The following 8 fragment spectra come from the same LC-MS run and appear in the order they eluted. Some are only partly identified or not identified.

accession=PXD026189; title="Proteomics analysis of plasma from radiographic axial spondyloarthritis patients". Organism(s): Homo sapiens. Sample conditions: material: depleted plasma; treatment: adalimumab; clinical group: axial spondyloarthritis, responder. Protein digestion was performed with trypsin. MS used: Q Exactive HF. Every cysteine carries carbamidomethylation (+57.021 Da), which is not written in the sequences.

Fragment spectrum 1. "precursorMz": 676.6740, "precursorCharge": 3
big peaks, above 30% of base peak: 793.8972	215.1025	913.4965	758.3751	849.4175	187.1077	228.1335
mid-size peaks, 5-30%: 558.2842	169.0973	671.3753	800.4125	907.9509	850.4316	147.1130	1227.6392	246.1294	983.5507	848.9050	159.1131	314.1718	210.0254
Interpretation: VDVQAGACEGKLELSVD(-h2o)GAK, probability 0.60 / VDVQAGACEGKLELS(-h2o)VDGAK, probability 0.30
Same sequence; the site is what is uncertain.
Observed mass: 2027.000 Da
Ions assigned (top candidate): {"147.11": "y1", "187.11": "a2", "215.10": "b2", "228.13": "int VQ", "314.17": "b3", "558.28": "y6", "671.38": "y7", "758.38": "y15++", "793.90": "y16++", "800.41": "y8", "848.91": "y17-H2O++", "849.42": "y17-NH3++", "913.50": "y9", "1227.64": "y12"}

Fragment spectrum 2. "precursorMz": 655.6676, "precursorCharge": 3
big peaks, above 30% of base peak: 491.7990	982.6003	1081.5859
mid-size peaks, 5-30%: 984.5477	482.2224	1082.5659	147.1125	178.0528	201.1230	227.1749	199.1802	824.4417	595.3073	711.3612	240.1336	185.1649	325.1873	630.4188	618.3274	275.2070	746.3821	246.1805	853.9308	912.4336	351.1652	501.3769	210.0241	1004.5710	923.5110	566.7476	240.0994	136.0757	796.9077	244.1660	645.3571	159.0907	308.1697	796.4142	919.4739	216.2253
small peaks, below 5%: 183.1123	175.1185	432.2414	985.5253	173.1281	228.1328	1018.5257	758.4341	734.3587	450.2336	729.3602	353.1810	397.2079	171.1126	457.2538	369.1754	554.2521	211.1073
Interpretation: EKDNERVFSLQWGEVK selected as M+1, probability 0.90
Bonds covered: 7 of 15 | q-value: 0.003 | Observed mass: 1963.981 Da (M+1 peak) | Order taken from the database: E1-K2, N4-L10, G13-E14
Ions assigned: {"147.11": "y1", "159.09": "immonium W", "240.13": "b2-H2O", "246.18": "y2", "432.24": "y4", "618.33": "y5", "729.36": "y6-NH3", "746.38": "y6", "796.41": "y13++", "853.93": "y14++"}

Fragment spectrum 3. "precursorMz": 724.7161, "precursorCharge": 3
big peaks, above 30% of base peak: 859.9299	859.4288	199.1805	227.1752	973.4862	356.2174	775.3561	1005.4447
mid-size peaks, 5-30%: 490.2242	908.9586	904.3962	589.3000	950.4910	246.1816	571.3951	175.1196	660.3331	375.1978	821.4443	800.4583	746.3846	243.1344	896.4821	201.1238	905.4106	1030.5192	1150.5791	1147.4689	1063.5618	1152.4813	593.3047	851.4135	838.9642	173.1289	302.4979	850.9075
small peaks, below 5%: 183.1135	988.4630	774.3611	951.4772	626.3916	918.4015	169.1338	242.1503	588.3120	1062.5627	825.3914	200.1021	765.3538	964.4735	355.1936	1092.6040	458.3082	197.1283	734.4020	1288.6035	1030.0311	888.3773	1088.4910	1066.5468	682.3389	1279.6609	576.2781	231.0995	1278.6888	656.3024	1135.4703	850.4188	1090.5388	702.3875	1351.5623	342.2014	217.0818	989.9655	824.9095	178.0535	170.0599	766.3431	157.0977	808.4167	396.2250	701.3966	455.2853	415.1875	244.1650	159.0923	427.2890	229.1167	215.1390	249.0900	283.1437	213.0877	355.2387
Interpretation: LLEVPEGRTN(deam)FDNDIALVR, probability 0.90
Bonds covered: 11 of 18 | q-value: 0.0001 | Observed mass: 2171.126 Da | Order taken from the database: P5-E6, G7-T9, F11-D12, N13-D14, A16-V18
Ions assigned: {"169.13": "int VP-CO", "175.12": "y1", "197.13": "int VP", "199.18": "a2", "201.12": "int EV-CO", "215.14": "int LE-CO", "217.08": "int TN(deam)", "227.18": "b2", "229.12": "int EV", "243.13": "int LE", "342.20": "int LEV", "356.22": "b3", "427.29": "a4", "455.29": "b4", "458.31": "y4", "571.40": "y5", "589.30": "y10++", "656.30": "int PEGRTN(deam)", "746.38": "y13++", "800.46": "y7", "850.42": "y15-H2O++", "850.91": "y15-NH3++", "851.41": "y15-NH3++ 13C", "859.43": "y15++", "859.93": "y15++ 13C", "908.96": "y16++", "964.47": "y17-H2O++", "973.49": "y17++", "1030.03": "y18++", "1062.56": "y9"}

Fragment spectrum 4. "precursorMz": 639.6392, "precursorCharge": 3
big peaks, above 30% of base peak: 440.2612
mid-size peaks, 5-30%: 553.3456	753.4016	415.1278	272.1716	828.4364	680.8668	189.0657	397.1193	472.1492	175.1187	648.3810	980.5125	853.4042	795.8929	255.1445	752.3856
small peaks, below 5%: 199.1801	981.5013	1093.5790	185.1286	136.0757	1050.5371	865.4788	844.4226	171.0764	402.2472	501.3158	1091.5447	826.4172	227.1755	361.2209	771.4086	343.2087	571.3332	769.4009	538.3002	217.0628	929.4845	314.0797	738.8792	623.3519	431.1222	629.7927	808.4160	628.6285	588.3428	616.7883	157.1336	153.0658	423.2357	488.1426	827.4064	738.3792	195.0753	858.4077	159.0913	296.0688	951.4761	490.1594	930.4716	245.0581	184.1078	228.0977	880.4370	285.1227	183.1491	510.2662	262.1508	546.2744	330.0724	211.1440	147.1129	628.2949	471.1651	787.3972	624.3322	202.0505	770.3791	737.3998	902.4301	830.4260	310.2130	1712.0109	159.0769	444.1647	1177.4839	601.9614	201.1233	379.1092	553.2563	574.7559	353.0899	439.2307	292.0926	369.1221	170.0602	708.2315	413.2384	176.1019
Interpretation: NPDN(deam)DIRPWCFVLNR, probability 0.40
Observed mass: 1915.896 Da
Ions assigned: {"159.09": "immonium W", "175.12": "y1", "184.11": "a2", "195.08": "b2-NH3", "402.25": "y3", "501.32": "y4", "546.27": "y8++", "624.33": "y9++", "648.38": "y5", "680.87": "y10++", "738.38": "y11++", "795.89": "y12++", "808.42": "y6", "853.40": "y13++", "1091.54": "y8"}

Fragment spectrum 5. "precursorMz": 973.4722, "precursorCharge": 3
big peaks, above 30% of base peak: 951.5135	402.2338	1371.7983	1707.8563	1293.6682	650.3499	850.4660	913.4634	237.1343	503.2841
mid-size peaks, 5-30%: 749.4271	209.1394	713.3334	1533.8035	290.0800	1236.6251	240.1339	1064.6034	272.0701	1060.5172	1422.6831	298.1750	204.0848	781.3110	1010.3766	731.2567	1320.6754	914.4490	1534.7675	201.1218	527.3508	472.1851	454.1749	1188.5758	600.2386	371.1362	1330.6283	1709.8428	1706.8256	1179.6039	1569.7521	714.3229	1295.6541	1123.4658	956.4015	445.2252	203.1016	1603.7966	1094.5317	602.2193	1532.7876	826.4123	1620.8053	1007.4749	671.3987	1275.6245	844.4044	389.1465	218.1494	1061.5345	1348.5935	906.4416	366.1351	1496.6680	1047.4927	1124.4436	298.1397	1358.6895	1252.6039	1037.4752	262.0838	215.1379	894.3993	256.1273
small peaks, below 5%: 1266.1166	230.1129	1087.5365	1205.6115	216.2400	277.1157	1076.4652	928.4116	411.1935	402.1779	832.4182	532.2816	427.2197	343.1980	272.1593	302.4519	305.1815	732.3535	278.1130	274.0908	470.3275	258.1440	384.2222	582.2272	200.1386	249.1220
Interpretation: TYWESNGSTGSHYITLHM(ox)HRGVLVR selected as M+1, probability 0.25
Observed mass: 2917.395 Da (M+1 peak)
Ions assigned: {"781.31": "b6"}

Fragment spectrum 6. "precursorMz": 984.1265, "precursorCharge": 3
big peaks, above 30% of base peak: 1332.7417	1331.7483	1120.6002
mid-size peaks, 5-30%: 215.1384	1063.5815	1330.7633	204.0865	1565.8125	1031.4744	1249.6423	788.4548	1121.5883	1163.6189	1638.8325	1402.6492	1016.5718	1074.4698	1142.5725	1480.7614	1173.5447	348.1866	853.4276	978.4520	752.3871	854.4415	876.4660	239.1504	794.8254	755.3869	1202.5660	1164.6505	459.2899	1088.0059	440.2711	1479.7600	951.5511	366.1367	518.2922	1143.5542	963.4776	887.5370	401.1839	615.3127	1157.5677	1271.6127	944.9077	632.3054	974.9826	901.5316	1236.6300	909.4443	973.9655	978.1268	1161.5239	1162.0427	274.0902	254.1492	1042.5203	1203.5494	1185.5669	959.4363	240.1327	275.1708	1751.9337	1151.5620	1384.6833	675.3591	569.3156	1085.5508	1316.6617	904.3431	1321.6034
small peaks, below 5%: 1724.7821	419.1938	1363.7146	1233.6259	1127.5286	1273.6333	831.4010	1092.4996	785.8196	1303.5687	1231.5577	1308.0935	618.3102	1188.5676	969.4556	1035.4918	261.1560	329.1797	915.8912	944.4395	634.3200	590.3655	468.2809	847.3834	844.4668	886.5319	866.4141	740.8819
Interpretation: FSDEGTHESQISFTIEGPLTSFGLSNK + a sodium ion in place of a proton (+21.982 Da) (site open), probability 0.40
Observed mass: 2949.358 Da
Ions assigned: {"261.16": "y2", "348.19": "y3", "518.29": "y5", "752.39": "y7", "853.43": "y8", "915.89": "b16++", "978.13": "p-H2O+++", "978.45": "p-NH3+++", "1063.58": "y10", "1120.60": "y11", "1157.57": "y21++", "1271.61": "y12", "1384.68": "y13", "1402.65": "b26++"}

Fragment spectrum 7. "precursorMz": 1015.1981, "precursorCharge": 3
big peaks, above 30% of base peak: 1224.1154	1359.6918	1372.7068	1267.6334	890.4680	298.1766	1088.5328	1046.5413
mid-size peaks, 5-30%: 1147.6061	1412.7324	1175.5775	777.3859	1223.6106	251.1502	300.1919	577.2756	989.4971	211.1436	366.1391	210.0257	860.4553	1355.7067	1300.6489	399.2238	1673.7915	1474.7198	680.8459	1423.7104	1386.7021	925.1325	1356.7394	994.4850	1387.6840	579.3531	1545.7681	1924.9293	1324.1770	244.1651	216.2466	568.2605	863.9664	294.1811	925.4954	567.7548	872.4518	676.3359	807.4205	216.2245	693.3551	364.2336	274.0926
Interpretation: VVTPLSPPTNLHLEAN(deam)PDTGVLTVSWER, probability 0.95
Bonds covered: 14 of 27 | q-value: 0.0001 | Observed mass: 3042.572 Da | Order taken from the database: V1-T3, P8-L11, H12-E14, P17-D18, T19-V21, S25-R28
Ions assigned: {"211.14": "int PL", "251.15": "int LH", "298.18": "int VTP", "300.19": "b3", "364.23": "int LHL", "399.22": "int TPLS", "577.28": "y4", "579.35": "b6-H2O", "676.34": "y5", "777.39": "y6", "872.45": "y7-H2O", "890.47": "y7", "1147.61": "y10", "1175.58": "y21++", "1224.12": "y22++", "1267.63": "y23++", "1324.18": "y24++", "1359.69": "y12", "1372.71": "y25++", "1474.72": "y13", "1545.77": "y14", "1924.93": "y17"}

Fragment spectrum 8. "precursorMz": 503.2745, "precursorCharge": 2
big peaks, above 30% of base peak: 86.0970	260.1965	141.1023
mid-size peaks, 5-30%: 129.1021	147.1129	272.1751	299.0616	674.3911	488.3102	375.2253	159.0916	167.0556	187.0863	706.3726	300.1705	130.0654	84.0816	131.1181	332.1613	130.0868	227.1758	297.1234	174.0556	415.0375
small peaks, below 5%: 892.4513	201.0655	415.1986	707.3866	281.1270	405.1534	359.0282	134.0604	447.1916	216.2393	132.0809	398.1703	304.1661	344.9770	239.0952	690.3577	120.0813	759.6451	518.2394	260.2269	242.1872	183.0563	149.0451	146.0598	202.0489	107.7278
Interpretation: LW(diox)WLDLK, probability 0.70 / LWW(diox)LDLK, probability 0.15
Same sequence; the site is what is uncertain.
Observed mass: 1004.534 Da
Ions assigned (top candidate): {"84.08": "immonium K-NH3", "86.10": "immonium L/I", "129.10": "y1-H2O", "130.09": "y1-NH3", "147.11": "y1", "159.09": "immonium W", "242.19": "y2-H2O", "260.20": "y2", "272.18": "int WL-CO", "300.17": "int WL", "304.17": "a2", "332.16": "b2", "375.23": "y3", "405.15": "int W(diox)W", "415.20": "int WLD", "488.31": "y4", "518.24": "b3", "674.39": "y5", "892.45": "y6"}